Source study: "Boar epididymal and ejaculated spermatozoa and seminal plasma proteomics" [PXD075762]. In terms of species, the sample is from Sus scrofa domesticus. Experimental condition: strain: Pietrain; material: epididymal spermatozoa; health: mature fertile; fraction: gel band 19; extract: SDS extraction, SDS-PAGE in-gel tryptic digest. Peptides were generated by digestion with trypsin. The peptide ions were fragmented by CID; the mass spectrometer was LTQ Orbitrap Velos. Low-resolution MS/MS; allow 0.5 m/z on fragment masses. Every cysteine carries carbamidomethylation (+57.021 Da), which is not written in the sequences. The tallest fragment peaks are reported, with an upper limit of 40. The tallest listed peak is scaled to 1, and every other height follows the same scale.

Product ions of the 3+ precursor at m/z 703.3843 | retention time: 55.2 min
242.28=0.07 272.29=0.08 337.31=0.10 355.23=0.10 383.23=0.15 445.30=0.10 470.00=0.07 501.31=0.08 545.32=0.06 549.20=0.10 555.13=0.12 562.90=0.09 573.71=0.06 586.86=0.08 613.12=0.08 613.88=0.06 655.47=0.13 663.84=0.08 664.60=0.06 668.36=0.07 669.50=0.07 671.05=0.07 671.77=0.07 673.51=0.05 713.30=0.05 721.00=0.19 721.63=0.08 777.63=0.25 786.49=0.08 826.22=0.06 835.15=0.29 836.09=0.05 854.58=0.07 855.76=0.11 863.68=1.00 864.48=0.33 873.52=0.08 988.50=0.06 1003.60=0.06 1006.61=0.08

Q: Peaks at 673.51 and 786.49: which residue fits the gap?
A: Gap 112.98: leucine or isoleucine (L/I), residue mass 113.08.

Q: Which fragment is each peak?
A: y4 = 445.30, y6 = 673.51, y6^2+ = 337.31, y7 = 786.49, y10^2+ = 549.20, y11^2+ = 613.12, y12^2+ = 663.84, y13^2+ = 721.00, y14^2+ = 777.63, y15^2+ = 835.15, y16^2+ = 863.68, b4 = 383.23, b6 = 555.13, b7 = 668.36, y16-18^2+ = 854.58, a4 = 355.23

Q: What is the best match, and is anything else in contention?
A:
- [Gln->pyro-Glu]-QATVGDINTERPGILDLKGK, 99%

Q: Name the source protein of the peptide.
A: Acyl-CoA-binding protein (DBI, P12026), residues 34 to 53.

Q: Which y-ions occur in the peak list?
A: y4, y6, y7, y10, y11, y12, y13, y14, y15 and y16.

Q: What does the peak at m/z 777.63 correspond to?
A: The ion at m/z 777.63 is y14^2+, corresponding to the last 14 residues (INTERPGILDLKGK), charge 2+.